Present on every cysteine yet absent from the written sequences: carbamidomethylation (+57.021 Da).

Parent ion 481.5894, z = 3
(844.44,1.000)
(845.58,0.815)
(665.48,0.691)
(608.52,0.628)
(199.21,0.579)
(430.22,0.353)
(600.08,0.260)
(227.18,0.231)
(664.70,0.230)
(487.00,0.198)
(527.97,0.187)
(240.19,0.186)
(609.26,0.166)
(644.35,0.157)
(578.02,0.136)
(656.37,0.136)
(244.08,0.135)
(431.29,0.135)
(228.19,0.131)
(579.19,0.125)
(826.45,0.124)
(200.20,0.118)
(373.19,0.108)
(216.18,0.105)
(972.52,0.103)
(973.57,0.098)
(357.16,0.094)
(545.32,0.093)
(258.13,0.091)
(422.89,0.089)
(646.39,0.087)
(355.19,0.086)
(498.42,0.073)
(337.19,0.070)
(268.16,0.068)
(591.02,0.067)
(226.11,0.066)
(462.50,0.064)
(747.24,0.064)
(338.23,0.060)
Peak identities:
| m/z | ion |
|---|---|
| 373.19 | y3 +PEK |
| 430.22 | y4 +G |
| 545.32 | y5 +D |
| 646.39 | y6 +T |
| 747.24 | y7 +T |
| 844.44 | y8 +P |
| 422.89 | y8²⁺ |
| 972.52 | y9 +K |
| 487.00 | y9²⁺ |
| 608.52 | y11²⁺ +NE |
| 664.70 | y12²⁺ +L |
| 227.18 | b2 +IL |
| 258.13 | y2-H2O |
| 355.19 | y3-H2O |
| 199.21 | a2 |
| 431.29 | y4 13C |
Sequence: ILNEKPTTDGPEK selected as M+1 [very likely]
Molecular formula: C62H104N16O23
Calculated monoisotopic mass: 1440.7460 Da
Cleavages seen: 9 of 12
Measured neutral mass: 1441.746 Da (M+1 peak)

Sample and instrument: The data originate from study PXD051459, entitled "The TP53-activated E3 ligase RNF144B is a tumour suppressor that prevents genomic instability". Derived from Mus musculus. The sample: material: oncogene-expressing (E1A, HRas G12V) mouse embryonic fibroblasts; genotype: Rnf144b knockdown (shRNA); medium: DMEM with 10% FBS. The digest was prepared with trypsin. Mass spectrometer: Orbitrap Eclipse. Fragmentation method: HCD. Fragment masses are of low resolution, good to about 0.5 m/z.